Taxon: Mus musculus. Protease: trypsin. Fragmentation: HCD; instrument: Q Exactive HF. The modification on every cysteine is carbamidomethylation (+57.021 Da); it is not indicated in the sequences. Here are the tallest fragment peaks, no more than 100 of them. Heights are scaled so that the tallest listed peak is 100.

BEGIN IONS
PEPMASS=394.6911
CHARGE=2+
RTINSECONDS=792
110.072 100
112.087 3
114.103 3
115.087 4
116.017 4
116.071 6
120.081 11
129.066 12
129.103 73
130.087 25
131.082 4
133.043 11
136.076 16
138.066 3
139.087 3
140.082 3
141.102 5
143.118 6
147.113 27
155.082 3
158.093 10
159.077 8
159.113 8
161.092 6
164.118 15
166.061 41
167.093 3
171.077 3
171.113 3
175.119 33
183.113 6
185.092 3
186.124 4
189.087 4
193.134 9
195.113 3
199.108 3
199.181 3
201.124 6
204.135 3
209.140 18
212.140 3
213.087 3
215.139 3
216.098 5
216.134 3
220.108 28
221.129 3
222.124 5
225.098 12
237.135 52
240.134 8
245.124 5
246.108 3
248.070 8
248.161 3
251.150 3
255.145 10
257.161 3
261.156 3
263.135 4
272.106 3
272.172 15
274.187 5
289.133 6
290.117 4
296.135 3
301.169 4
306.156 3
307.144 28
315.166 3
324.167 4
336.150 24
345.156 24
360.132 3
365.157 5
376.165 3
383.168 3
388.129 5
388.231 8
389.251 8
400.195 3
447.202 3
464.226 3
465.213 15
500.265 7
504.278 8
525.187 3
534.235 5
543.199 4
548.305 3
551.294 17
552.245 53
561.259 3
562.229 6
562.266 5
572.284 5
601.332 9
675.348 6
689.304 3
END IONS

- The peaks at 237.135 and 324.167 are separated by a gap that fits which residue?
  Taking the difference yields 87.032, in agreement with serine (S), residue mass 87.032.

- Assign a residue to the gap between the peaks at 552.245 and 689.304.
  The gap amounts to 137.059; the matching residue is histidine (H) at residue mass 137.059.

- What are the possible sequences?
    VHSASCK	high

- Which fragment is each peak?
  imm(H)	110.072
y(1)-H2O	129.103
y(1)-NH3	130.087
imm(C(cam))	133.043
y(1)	147.113
a(2)	209.140
b(2)	237.135
int. SAS	246.108
y(2)-H2O	289.133
y(2)-NH3	290.117
int. HSA	296.135
b(3)-H2O	306.156
y(2)	307.144
b(3)	324.167
y(6)-H2O++	336.150
y(6)++	345.156
y(3)-H2O	376.165
int. HSAS	383.168
y(4)-H2O	447.202
b(5)-H2O	464.226
y(4)	465.213
y(5)-H2O	534.235
y(5)	552.245
y(6)	689.304

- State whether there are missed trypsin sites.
  Zero missed sites.

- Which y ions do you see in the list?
  y1, y2, y4, y5 and y6.